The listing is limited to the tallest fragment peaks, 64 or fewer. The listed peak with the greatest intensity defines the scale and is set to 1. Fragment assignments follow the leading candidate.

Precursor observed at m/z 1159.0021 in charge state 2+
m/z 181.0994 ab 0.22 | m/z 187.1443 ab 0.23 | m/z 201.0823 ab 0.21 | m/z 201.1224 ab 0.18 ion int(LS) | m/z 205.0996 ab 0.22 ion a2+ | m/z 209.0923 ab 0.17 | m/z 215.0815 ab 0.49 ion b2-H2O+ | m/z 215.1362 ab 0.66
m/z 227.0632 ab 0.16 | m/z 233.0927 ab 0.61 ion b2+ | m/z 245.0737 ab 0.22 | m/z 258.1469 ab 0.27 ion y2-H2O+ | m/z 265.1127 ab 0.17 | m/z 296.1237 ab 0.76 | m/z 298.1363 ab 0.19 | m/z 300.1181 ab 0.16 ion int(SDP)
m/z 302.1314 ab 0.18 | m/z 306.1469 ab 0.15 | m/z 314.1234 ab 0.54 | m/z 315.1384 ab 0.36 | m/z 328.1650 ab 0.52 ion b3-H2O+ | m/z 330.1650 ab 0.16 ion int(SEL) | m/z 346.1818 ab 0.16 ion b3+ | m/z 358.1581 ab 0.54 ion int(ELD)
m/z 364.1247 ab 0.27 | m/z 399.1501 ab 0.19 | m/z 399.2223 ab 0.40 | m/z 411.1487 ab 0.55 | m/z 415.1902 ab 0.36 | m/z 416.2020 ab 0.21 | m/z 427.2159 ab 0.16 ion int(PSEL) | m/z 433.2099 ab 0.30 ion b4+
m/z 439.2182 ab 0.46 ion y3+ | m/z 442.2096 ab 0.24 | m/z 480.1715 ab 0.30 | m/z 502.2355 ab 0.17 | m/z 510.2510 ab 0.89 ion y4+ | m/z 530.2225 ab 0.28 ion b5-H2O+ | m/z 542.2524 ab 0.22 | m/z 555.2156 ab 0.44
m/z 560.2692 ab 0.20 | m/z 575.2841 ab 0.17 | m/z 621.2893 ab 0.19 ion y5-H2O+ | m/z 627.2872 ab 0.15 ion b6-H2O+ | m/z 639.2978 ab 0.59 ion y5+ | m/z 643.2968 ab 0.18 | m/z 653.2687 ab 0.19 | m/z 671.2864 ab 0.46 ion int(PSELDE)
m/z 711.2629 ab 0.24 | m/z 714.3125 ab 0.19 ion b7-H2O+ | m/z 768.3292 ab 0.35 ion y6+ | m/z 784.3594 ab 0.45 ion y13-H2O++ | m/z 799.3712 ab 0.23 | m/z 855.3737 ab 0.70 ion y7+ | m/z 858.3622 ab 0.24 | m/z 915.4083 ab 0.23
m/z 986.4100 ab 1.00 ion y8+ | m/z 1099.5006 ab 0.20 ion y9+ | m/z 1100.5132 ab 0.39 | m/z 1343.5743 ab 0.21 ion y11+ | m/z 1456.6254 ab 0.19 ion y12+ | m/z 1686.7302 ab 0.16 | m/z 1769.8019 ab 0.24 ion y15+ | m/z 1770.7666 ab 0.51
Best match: MTLSDPSELDELMSEEAYEK
Match probability: 99%
Theoretical neutral mass: 2316.0025 Da
Precursor mass error: -5.5 ppm
Matched intensity: 50%
Order not fixed by the main ion series: M1-T2, P6-E8, D10-E11, Y18-K20

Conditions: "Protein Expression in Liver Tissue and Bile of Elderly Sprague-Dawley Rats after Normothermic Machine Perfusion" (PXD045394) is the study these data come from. Source organism: Rattus norvegicus. Proteins were subjected to digestion with trypsin. Instrument for these spectra: impact II.